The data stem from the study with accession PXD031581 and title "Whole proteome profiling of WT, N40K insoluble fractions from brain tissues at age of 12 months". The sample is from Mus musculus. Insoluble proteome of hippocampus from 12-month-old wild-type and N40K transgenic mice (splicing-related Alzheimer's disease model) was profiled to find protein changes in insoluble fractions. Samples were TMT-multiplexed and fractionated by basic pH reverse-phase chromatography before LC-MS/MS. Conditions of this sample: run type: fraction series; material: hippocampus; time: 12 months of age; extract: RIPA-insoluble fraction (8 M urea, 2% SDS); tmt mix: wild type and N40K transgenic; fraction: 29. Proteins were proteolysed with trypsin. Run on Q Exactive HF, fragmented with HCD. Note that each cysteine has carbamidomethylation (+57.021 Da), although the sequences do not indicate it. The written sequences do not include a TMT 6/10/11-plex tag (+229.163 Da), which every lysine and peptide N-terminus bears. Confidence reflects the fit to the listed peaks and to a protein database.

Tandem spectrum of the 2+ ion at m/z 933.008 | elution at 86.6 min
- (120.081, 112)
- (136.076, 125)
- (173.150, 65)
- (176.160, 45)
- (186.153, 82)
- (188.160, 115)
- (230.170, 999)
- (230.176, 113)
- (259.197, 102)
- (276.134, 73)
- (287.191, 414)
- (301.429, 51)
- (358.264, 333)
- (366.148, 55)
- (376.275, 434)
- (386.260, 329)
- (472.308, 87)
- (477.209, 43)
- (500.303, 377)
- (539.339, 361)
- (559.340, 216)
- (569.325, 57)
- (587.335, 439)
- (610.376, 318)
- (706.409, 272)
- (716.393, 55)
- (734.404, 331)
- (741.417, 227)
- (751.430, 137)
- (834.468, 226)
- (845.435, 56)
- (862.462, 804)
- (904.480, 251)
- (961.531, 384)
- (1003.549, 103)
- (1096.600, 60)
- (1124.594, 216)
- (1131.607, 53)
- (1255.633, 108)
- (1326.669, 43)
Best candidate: GVNSFQVYMAYK [0.99]
Mods: only the fixed ones
Theoretical neutral mass: 1863.9959 Da
Intensity explained: 93%
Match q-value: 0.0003
Taxon: Mus musculus
Residues whose order the peaks leave open: none
Identified fragments: immonium F at 120.081 | immonium Y at 136.076 | whole tag at 230.170 | a1 at 259.197 | int(FQ) at 276.134 | b1 at 287.191 | a2 at 358.264 | int(YMA) at 366.148 | y1 at 376.275 | b2 at 386.260 | a3 at 472.308 | int(NSFQ) at 477.209 | b3 at 500.303 | y2 at 539.339 | a4 at 559.340 | b4-H2O at 569.325 | b4 at 587.335 | y3 at 610.376 | a5 at 706.409 | b5-H2O at 716.393 | b5 at 734.404 | y4 at 741.417 | a6 at 834.468 | b6-NH3 at 845.435 | b6 at 862.462 | y5 at 904.480 | b7 at 961.531 | y6 at 1003.549 | a8 at 1096.600 | b8 at 1124.594 | y7 at 1131.607 | b9 at 1255.633 | b10 at 1326.669